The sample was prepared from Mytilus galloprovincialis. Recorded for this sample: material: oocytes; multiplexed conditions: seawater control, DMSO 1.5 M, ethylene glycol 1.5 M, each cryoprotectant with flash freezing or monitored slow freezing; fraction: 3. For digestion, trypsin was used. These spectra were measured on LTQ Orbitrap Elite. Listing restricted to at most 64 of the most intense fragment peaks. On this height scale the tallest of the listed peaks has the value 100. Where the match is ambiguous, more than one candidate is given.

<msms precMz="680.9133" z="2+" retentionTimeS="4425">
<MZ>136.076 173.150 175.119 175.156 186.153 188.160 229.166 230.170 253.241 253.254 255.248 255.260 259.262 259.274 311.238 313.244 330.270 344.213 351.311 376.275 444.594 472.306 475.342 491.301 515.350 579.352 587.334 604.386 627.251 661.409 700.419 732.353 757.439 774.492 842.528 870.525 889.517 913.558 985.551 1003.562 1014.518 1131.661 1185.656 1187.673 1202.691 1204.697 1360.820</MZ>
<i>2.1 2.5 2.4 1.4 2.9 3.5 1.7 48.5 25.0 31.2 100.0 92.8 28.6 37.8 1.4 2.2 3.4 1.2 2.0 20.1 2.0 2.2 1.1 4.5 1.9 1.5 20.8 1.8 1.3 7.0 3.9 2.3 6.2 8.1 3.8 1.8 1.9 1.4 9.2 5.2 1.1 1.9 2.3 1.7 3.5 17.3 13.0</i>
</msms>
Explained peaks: 230.170 -> cleaved tag | 330.270 -> a1 | 376.275 -> y1 | 472.306 -> b2 | 491.301 -> y2 | 587.334 -> b3 | 604.386 -> y3 | 661.409 -> y4 | 700.419 -> b4 | 757.439 -> b5 | 774.492 -> y5 | 842.528 -> a6 | 870.525 -> b6 | 889.517 -> y6 | 985.551 -> b7 | 1003.562 -> y7 | 1360.820 -> precursor
Peptide call: K(tmt)NDLGLDK(tmt) (prob. 90%); else (tmt)-KNDLGLDK(tmt) (prob. 5%)
The peaks do not settle the modification site.
Modifications: a TMT 6/10/11-plex tag on K1 and a TMT 6/10/11-plex tag on K8 | Calculated monoisotopic mass: 1359.8128 Da | Matched intensity: 30% | Bonds covered: 7 of 7 | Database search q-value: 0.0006 | Source protein: Uncharacterized protein (MGAL_10B055462, A0A8B6GZE3) | Species: Mytilus galloprovincialis | Neutral mass: 1359.812 Da | Order not fixed by the main ion series: none